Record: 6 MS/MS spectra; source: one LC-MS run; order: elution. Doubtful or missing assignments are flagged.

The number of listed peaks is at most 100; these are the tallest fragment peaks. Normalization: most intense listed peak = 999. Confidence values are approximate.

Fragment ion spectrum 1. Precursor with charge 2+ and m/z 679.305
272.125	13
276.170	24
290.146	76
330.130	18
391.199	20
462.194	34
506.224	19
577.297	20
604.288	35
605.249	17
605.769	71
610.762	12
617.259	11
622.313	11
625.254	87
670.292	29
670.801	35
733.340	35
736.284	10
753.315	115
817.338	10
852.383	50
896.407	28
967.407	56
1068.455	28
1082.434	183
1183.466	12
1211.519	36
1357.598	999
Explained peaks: 290.146 y2 +N[Deamidated]R; 462.194 y4 +GD; 625.254 y5 +Y; 753.315 y6 +Q; 852.383 y7 +V; 967.407 y8 +D; 1082.434 y9 +D; 605.769 y10^2+ +K; 276.170 b2 +FK; 391.199 b3 +D; 506.224 b4 +D; 733.340 b6 +VQ; 896.407 b7 +Y; 1068.455 b9 +GD; 736.284 y6-NH3; 670.292 precursor-H2O^2+; 1357.598 precursor; 330.130 internal DDV
Rank 1: FKDDVQYGDN[Deamidated]R 99%
Modifications: deamidation on N10 | Molecular formula: C58H84N16O22 | Monoisotopic mass: 1356.5946 Da | Taxon: Caulobacter vibrioides

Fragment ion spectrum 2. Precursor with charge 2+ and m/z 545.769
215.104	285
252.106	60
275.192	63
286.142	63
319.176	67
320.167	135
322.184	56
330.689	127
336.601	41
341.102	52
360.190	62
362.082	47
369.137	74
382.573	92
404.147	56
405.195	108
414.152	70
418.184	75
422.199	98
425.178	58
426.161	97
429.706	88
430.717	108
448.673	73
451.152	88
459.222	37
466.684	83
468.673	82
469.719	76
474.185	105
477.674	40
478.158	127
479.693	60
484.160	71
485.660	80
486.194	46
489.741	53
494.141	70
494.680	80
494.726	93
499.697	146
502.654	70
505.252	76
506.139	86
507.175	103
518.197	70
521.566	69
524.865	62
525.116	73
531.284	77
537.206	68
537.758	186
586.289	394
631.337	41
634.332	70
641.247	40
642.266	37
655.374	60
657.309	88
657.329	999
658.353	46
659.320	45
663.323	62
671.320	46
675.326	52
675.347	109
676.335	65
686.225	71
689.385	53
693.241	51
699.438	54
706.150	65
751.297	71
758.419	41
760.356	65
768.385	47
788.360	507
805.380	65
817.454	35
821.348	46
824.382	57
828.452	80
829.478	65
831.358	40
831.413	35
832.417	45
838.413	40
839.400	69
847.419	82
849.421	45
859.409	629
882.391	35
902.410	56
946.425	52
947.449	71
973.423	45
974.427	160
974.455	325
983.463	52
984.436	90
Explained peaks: 505.252 y5; 586.289 b6; 657.329 b7 +A; 788.360 b8 +M; 859.409 b9 +A; 215.104 y2-NH3; 286.142 y3-NH3; 675.326 y7-H2O; 320.167 b7-H2O^2+; 831.413 a9
Rank 1: GRSPSTAMANV 35%

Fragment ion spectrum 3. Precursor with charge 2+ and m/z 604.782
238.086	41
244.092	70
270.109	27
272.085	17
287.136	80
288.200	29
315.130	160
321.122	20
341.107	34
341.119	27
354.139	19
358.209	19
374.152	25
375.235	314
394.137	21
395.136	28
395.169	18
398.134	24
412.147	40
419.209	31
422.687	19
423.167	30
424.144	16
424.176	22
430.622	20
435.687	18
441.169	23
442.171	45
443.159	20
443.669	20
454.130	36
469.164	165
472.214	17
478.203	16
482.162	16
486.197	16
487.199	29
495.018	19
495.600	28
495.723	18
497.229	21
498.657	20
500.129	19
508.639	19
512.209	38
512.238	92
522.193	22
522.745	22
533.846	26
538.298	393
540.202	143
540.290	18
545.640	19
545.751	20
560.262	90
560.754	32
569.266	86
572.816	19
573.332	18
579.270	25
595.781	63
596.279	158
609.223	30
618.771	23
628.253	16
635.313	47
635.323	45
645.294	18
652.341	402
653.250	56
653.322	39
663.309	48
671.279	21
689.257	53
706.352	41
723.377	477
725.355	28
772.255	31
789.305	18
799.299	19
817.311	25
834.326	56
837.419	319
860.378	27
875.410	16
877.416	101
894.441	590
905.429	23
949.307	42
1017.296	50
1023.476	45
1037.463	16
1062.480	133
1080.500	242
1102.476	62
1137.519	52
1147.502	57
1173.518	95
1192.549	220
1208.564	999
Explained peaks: 288.200 y2 +IR; 375.235 y3 +S; 538.298 y4 +Y; 652.341 y5 +N; 723.377 y6 +A; 837.419 y7 +N; 419.209 y7^2+; 894.441 y8 +G; 1023.476 y9 +E; 512.238 y9^2+; 1080.500 y10 +G; 1137.519 y11 +G; 569.266 y11^2+; 315.130 b4; 486.197 b6 +GN; 671.279 b8 +AN; 834.326 b9 +Y; 358.209 y3-NH3; 635.313 y5-NH3; 706.352 y6-NH3; 877.416 y8-NH3; 1062.480 y10-H2O; 560.262 y11-H2O^2+; 560.754 y11-NH3^2+; 354.139 b5-H2O; 469.164 b6-NH3; 540.202 b7-NH3; 817.311 b9-NH3; 287.136 a4; 595.781 precursor-H2O^2+; 596.279 precursor-NH3^2+; 1208.564 precursor; 244.092 internal GGE
Rank 1: AGGEGNANYSIR 99%
Modifications: none | Molecular formula: C49H77N17O19 | Monoisotopic mass: 1207.5582 Da | Taxon: Caulobacter vibrioides | Termini: one end was not made by the enzyme

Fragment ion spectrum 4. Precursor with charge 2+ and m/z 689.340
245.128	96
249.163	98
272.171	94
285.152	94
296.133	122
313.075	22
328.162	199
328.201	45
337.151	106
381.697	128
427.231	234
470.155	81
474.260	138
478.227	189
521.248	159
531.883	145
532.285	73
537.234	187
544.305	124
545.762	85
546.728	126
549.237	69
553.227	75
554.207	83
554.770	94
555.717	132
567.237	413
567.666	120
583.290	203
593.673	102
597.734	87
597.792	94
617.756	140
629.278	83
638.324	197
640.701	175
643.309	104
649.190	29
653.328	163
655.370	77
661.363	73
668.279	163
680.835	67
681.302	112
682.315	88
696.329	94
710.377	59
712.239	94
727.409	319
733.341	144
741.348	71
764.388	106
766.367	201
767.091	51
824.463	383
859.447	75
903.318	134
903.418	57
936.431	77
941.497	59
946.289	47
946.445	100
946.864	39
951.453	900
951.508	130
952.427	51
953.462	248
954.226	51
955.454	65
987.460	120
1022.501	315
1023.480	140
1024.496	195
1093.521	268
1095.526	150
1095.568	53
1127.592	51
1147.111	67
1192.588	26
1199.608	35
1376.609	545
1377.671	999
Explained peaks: 474.260 y4; 766.367 y6 +EY; 951.453 y8 +GQ; 1022.501 y9 +A; 1093.521 y10 +A; 1192.588 y11 +V; 285.152 b4; 427.231 b6 +AA; 741.348 b9 +GQE; 680.835 precursor-NH3^2+; 1377.671 precursor
Rank 1: GGAVAAGQEYIEGR 99%
Modifications: none | Molecular formula: C58H92N18O21 | Monoisotopic mass: 1376.6684 Da | Taxon: Caulobacter vibrioides | Termini: one end was not made by the enzyme

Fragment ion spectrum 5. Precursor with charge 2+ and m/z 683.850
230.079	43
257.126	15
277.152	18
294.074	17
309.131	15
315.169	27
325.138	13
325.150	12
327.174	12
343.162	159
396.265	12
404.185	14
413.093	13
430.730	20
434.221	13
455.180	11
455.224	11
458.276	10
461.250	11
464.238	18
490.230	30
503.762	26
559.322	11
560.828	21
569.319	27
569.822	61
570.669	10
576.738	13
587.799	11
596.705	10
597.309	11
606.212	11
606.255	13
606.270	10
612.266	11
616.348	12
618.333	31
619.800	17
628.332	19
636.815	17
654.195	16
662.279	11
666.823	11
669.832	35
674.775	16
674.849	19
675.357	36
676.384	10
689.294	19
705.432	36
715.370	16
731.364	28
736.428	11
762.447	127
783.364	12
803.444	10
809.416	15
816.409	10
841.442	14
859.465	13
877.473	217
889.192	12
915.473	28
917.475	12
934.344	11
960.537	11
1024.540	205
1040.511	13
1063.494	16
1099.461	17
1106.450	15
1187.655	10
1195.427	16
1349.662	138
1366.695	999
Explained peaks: 705.432 y6; 762.447 y7 +G; 877.473 y8 +N[Deamidated]; 1024.540 y9 +F; 569.319 y10^2+ +I; 230.079 b2 +ND; 343.162 b3 +I; 490.230 b4 +F; 662.279 b6 +N[Deamidated]G; 430.730 y8-NH3^2+; 325.150 b3-H2O; 1040.511 b10-NH3; 315.169 a3; 674.849 precursor-H2O^2+; 1366.695 precursor; 559.322 internal PGKIY
Rank 1: NDIFN[Deamidated]GPGKIYK 75%

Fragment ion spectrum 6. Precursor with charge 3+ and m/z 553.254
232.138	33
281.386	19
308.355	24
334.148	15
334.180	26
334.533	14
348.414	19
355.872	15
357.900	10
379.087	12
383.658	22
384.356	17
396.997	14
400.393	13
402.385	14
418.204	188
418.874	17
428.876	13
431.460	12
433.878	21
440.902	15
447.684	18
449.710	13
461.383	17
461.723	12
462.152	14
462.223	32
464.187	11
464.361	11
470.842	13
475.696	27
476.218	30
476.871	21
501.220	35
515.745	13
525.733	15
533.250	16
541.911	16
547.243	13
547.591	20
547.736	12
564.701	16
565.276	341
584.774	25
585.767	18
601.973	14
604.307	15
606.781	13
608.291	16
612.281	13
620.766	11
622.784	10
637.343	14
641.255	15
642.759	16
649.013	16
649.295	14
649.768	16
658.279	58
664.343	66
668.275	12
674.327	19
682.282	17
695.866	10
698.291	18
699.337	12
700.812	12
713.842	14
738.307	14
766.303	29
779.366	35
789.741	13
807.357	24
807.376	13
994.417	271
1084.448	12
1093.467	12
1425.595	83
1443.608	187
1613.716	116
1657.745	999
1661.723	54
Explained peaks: 232.138 y2 +GR; 418.204 y4 +GE; 565.276 y5 +F; 664.343 y6 +V; 779.366 y7 +D; 658.279 y12^2+; 1443.608 y13 +Q; 766.303 b7; 994.417 b9 +ID; 1093.467 b10 +V; 649.768 y12-NH3^2+; 1425.595 y13-H2O; 738.307 a7; 547.243 precursor-H2O^3+; 1657.745 precursor
Rank 1: TLQNAEAIDVFGEGR with a calcium ion in place of two protons (+37.947 Da); the site is not settled 90%
Taxon: Caulobacter vibrioides

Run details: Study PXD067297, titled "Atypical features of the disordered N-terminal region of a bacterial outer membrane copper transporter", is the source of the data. organism=Caulobacter vibrioides NA1000. The sample: strain: NA1000; medium: PYE. enzyme=trypsin. MS used: timsTOF Pro.